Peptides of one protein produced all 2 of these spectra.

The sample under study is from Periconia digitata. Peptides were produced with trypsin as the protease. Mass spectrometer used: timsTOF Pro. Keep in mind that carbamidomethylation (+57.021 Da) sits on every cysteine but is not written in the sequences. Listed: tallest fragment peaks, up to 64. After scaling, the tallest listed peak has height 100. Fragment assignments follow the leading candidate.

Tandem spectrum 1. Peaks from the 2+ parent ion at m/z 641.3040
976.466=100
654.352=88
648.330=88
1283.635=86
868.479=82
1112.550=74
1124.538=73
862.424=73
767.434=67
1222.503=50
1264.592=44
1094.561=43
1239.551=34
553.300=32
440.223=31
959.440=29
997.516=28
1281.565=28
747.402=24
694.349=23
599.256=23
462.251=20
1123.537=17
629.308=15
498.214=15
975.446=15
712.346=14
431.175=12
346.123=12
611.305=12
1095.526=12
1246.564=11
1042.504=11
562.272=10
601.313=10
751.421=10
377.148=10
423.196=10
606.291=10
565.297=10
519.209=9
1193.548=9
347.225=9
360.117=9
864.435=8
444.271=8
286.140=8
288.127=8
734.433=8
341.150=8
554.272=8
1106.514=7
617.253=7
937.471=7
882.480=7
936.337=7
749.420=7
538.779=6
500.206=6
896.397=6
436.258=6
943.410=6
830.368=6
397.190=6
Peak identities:
- 288.13: b3-H2O
- 347.23: y3
- 423.20: y7-NH3++
- 462.25: y4
- 562.27: y9++
- 617.25: b6-NH3
- 648.33: y5
- 747.40: y6
- 862.42: y7
- 959.44: y8-NH3
- 976.47: y8
- 1106.51: y9-NH3
- 1123.54: y9
- 1193.55: y10-NH3
Candidate: ASFNDVWDTVK (prob. 99%)

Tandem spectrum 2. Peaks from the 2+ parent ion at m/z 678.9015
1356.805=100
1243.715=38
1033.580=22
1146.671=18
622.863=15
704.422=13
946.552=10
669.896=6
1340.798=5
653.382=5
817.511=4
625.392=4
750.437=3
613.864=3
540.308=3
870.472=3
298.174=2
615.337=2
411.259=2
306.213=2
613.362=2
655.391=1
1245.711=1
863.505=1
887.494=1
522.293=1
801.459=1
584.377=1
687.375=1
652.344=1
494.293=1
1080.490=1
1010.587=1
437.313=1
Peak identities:
- 298.17: internal-PLS
- 306.21: b3-H2O
- 411.26: b4
- 494.29: y4
- 522.29: b5-H2O
- 540.31: b5
- 613.36: y11-H2O++
- 613.86: y11-NH3++
- 653.38: b6
- 669.90: parent-H2O++
- 704.42: y6
- 750.44: b7
- 817.51: y7
- 863.51: b8
- 946.55: y8
- 1010.59: b9
- 1033.58: y9
- 1146.67: y10
- 1243.72: y11
- 1356.81: parent
Candidate: LPLSELPLFLSK (prob. 99%)

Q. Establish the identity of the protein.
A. DUF2433 domain-containing protein (PDIGIT_LOCUS5062, A0A9W4XHE6).

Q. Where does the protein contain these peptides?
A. LPLSELPLFLSK (133-144), ASFNDVWDTVK (311-321).

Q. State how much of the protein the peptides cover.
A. The peptides include 23 of the 709 residues of the protein (3%).